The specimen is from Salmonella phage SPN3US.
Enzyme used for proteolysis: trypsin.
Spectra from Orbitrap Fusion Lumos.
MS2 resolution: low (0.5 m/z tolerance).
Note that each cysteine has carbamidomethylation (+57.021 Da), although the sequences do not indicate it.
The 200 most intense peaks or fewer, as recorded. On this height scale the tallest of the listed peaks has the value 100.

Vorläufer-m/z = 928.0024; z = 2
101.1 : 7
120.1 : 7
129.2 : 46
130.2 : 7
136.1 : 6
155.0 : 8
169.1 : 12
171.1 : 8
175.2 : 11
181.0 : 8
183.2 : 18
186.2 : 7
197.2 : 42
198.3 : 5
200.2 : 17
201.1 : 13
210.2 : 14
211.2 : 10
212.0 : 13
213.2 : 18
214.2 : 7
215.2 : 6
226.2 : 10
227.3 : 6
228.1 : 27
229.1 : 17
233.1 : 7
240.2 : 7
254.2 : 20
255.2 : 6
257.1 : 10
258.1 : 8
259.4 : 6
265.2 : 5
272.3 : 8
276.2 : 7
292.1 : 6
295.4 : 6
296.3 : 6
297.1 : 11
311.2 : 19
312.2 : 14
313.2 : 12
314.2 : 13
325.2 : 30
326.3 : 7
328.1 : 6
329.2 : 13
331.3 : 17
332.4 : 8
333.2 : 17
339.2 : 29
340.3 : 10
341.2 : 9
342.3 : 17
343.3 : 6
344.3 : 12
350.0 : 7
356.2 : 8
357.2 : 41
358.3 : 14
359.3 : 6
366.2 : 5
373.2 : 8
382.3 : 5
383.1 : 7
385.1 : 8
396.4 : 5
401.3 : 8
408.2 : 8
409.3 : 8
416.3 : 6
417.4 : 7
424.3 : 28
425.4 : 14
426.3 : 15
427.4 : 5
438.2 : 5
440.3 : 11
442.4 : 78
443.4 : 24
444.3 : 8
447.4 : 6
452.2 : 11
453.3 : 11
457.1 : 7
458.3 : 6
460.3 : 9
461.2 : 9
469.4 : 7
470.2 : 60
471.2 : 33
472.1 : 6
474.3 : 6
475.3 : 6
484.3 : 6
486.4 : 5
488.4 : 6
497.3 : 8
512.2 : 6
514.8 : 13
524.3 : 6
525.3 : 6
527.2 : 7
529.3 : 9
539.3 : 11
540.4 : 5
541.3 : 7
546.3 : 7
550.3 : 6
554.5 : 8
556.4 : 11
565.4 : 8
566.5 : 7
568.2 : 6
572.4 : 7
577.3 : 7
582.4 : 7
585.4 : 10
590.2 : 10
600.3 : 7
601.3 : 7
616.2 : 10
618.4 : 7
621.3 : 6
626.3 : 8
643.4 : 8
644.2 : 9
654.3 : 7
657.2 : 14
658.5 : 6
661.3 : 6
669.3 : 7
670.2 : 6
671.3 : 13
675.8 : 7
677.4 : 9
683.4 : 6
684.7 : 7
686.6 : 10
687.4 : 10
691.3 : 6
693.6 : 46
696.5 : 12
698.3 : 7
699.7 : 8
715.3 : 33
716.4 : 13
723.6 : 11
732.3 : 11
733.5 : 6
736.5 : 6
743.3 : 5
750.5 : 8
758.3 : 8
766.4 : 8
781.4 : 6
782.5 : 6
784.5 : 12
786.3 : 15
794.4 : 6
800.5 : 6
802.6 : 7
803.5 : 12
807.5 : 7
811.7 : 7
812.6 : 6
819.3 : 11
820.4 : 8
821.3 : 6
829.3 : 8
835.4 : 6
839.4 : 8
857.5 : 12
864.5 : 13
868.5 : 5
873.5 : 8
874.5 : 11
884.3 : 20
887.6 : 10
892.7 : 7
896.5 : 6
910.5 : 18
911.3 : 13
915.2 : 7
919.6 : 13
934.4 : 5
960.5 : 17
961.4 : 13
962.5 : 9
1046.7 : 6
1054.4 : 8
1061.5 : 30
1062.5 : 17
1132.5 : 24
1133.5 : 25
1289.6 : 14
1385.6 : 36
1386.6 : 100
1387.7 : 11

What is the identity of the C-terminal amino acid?
Arginine, symbol R.

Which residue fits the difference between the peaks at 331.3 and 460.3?
For a gap of 129.0, the match is glutamate (E), with residue mass 129.0.

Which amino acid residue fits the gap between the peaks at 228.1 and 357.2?
The gap equals 129.1 and corresponds to glutamate (E), which has a residue mass of 129.0.

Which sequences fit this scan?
{"KVEIPGVATSASPSAEVGR": 0.99}

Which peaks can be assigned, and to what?
* 175.2 = y1 +R
* 331.3 = y3 +VG
* 460.3 = y4 +E
* 618.4 = y6 +SA
* 715.3 = y7 +P
* 873.5 = y9 +AS
* 960.5 = y10 +S
* 1061.5 = y11 +T
* 1132.5 = y12 +A
* 1385.6 = y15 +PGV
* 693.6 = y15 2+
* 228.1 = b2 +KV
* 357.2 = b3 +E
* 470.2 = b4 +I
* 794.4 = b8
* 601.3 = y6-NH3
* 339.2 = b3-H2O
* 452.2 = b4-H2O
* 550.3 = b5-NH3
* 101.1 = a1
* 200.2 = a2
* 329.2 = a3
* 442.4 = a4
* 539.3 = a5
* 358.3 = b3 M+1
* 716.4 = y7 M+1
* 961.4 = y10 M+1
* 1062.5 = y11 M+1